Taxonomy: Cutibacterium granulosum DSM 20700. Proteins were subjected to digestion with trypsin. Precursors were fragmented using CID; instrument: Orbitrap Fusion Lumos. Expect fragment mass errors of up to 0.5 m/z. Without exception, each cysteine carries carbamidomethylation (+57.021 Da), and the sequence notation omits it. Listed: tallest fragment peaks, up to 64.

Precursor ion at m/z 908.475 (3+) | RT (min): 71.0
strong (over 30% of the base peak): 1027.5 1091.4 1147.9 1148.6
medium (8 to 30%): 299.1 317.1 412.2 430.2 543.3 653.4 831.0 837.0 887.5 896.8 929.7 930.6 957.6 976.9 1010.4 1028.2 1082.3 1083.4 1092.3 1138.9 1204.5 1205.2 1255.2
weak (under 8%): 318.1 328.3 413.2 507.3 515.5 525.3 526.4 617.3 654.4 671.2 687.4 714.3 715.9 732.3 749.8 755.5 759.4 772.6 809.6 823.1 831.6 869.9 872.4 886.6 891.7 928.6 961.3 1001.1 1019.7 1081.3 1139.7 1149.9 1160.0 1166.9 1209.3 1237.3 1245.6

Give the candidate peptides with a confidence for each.
1. TNTILQTCFFAISGVLPKDEAIER - 99%

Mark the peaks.
mz,ion
299.1,b3-18
317.1,b3
412.2,b4-18
430.2,b4
525.3,b5-18
543.3,b5
617.3,y5
653.4,b6-18
671.2,b6
732.3,y6
772.6,b7
823.1,y15(2+)
837.0,y22(3+)
887.5,y16-18(2+)
896.8,y16(2+)
957.6,y8
976.9,y17(2+)
1027.5,y18(2+)
1091.4,y19(2+)
1147.9,y20(2+)
1204.5,y21(2+)

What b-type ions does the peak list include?
b3, b4, b5, b6 and b7.

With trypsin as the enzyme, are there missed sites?
Missed sites: 1, after K18.